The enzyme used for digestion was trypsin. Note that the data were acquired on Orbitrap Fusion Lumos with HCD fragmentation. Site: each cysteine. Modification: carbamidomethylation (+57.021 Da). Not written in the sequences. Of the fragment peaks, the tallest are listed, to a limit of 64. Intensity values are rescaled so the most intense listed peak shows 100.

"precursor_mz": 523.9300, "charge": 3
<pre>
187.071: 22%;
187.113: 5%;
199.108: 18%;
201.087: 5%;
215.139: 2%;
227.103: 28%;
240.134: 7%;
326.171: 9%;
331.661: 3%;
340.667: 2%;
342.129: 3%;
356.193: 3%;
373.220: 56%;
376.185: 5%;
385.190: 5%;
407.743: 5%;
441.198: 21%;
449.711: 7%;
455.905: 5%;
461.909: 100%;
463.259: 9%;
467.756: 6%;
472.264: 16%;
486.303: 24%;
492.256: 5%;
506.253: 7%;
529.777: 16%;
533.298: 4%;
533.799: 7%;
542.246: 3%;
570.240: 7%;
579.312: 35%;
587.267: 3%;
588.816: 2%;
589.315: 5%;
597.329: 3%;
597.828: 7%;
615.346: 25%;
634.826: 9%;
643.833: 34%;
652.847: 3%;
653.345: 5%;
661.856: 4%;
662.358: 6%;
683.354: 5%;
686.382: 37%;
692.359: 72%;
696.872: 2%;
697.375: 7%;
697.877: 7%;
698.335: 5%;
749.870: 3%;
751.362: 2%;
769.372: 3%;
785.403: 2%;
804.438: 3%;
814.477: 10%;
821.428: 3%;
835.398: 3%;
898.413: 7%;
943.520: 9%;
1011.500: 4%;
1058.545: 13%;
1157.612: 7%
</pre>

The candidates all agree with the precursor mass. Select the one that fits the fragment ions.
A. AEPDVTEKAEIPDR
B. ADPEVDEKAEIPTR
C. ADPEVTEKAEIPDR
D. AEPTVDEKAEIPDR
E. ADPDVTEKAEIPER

Answer: B

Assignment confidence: high
Ions assigned:
461.909  y12+++
692.359  y12++
373.220  y3+
686.382  y6+
579.312  y10++
643.833  y11++
227.103  PE internal
615.346  y5+
486.303  y4+
187.071  b2+
441.198  DPEV internal
199.108  PT internal
529.777  y9++
472.264  y8++
1058.545  y9+
814.477  y7+
634.826  y11-H2O++
463.259  y8-H2O++
326.171  PEV internal
943.520  y8+
570.240  PEVDE internal
1157.612  y10+
201.087  AE internal
187.113  y3++
683.354  y12-H2O++
698.335  b13++
407.743  y7++
749.870  y13++
597.329  y5-H2O+
356.193  y3-NH3+
342.129  DPE internal